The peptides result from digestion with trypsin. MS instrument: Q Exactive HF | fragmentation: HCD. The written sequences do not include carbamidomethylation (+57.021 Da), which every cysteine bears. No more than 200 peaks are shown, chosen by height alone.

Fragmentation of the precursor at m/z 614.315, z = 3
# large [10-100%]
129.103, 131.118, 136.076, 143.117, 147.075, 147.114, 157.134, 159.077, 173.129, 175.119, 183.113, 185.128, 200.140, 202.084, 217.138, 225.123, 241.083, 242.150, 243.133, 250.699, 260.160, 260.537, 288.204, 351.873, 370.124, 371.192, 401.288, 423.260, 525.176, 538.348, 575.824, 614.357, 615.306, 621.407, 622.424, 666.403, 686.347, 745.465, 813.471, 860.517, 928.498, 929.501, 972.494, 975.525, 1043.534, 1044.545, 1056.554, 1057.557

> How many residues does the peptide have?
Residue count: 15.

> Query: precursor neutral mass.
1839.923 Da, obtained as 3 × (m/z − 1.00728).

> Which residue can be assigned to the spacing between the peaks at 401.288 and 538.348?
They sit 137.060 apart, and that matches histidine (H) (residue mass 137.059).

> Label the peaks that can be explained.
175.119 (y1), 288.204 (y2), 401.288 (y3), 538.348 (y4), 666.403 (y5), 813.471 (y6), 928.498 (y7), 1056.554 (y8), 686.347 (y11(2+)), 243.133 (b2), 371.192 (b3), 225.123 (b2-H2O), 929.501 (y7+i), 1057.557 (y8+i)

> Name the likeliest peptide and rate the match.
[Acetyl]-SIQVSNNQDFQHILR
Estimated probability: 99%

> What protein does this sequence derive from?
40S ribosomal protein S18, putative (BN1205_065930, B9PMB3), residues 2 to 16.

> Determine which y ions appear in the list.
y1, y2, y3, y4, y5, y6, y7, y8 and y11.

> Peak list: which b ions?
b2 and b3.